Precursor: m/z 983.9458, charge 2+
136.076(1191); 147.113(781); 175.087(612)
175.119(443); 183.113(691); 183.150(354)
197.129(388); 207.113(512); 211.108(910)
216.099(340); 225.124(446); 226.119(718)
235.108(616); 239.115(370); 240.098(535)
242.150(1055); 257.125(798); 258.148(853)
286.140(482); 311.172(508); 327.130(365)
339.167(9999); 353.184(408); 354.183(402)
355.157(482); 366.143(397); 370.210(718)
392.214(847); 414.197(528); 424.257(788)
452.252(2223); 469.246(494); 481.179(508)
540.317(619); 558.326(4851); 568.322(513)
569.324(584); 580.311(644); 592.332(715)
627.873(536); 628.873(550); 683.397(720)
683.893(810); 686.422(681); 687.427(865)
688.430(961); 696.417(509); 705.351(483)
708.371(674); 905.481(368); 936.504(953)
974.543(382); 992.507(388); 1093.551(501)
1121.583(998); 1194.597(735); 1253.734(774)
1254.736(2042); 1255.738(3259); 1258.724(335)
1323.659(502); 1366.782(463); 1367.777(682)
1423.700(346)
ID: YAMDYW(ox)GQGTSVTVSSAK
Reliability: leaning
Other possibilities: none
Peak identities:
136.076(1191) <imm(Y)>; 147.113(781) <y1>; 175.087(612) <?>
175.119(443) <?>; 183.113(691) <?>; 183.150(354) <?>
197.129(388) <?>; 207.113(512) <a2>; 211.108(910) <?>
216.099(340) <?>; 225.124(446) <?>; 226.119(718) <?>
235.108(616) <b2>; 239.115(370) <?>; 240.098(535) <?>
242.150(1055) <?>; 257.125(798) <?>; 258.148(853) <?>
286.140(482) <?>; 311.172(508) <?>; 327.130(365) <?>
339.167(9999) <?>; 353.184(408) <?>; 354.183(402) <?>
355.157(482) <?>; 366.143(397) <?>; 370.210(718) <?>
392.214(847) <y4>; 414.197(528) <?>; 424.257(788) <?>
452.252(2223) <?>; 469.246(494) <?>; 481.179(508) <b4>
540.317(619) <?>; 558.326(4851) <?>; 568.322(513) <?>
569.324(584) <?>; 580.311(644) <?>; 592.332(715) <y6>
627.873(536) <?>; 628.873(550) <?>; 683.397(720) <?>
683.893(810) <?>; 686.422(681) <?>; 687.427(865) <?>
688.430(961) <?>; 696.417(509) <?>; 705.351(483) <?>
708.371(674) <?>; 905.481(368) <?>; 936.504(953) <y10>
974.543(382) <?>; 992.507(388) <?>; 1093.551(501) <?>
1121.583(998) <y12>; 1194.597(735) <?>; 1253.734(774) <?>
1254.736(2042) <?>; 1255.738(3259) <?>; 1258.724(335) <?>
1323.659(502) <y13>; 1366.782(463) <?>; 1367.777(682) <?>
1423.700(346) <?>

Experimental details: Proteolytic enzyme: trypsin. Acquisition details: instrument Q Exactive HF, fragmentation HCD.